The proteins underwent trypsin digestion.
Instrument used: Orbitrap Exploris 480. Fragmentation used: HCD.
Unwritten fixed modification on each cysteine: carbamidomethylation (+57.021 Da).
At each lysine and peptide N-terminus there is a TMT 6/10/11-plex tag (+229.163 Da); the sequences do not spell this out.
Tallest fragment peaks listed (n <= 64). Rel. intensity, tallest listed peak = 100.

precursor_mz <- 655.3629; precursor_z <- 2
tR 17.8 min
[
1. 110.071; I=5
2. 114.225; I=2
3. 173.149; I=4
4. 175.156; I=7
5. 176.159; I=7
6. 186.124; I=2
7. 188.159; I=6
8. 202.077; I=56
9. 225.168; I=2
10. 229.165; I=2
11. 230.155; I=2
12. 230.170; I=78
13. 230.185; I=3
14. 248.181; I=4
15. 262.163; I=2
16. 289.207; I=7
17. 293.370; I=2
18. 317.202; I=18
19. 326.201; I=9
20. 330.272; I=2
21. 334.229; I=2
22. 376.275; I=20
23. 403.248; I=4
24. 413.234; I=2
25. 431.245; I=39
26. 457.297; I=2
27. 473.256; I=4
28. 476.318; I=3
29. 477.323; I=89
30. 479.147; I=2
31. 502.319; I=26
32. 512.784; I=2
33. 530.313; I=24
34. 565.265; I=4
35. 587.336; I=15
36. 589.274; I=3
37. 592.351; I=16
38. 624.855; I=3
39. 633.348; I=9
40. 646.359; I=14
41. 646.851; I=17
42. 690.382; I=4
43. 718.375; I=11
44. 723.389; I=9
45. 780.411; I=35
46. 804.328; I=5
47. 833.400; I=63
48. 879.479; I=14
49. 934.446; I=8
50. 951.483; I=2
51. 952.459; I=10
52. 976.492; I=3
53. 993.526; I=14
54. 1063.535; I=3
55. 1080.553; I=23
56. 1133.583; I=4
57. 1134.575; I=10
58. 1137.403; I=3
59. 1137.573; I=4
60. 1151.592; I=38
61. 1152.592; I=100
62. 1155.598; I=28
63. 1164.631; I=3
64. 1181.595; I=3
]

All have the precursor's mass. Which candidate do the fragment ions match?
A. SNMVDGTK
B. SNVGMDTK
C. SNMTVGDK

The answer is B. The b and y ion matches total 8 for A, 14 for B and 6 for C.

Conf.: high
Interpreted peaks: {"y2": 477.323, "tag ion": 230.170, "b6": 833.400, "b2": 431.245, "y5": 780.411, "a3": 502.319, "b3": 530.313, "y1": 376.275, "b1": 317.202, "parent-NH3²⁺": 646.851, "y3": 592.351, "b4": 587.336, "y6": 879.479, "y7": 993.526, "parent-H2O²⁺": 646.359, "b5": 718.375, "y4": 723.389, "b7": 934.446, "a1": 289.207, "a2": 403.248, "a5": 690.382, "y7-NH3": 976.492, "b2-H2O": 413.234}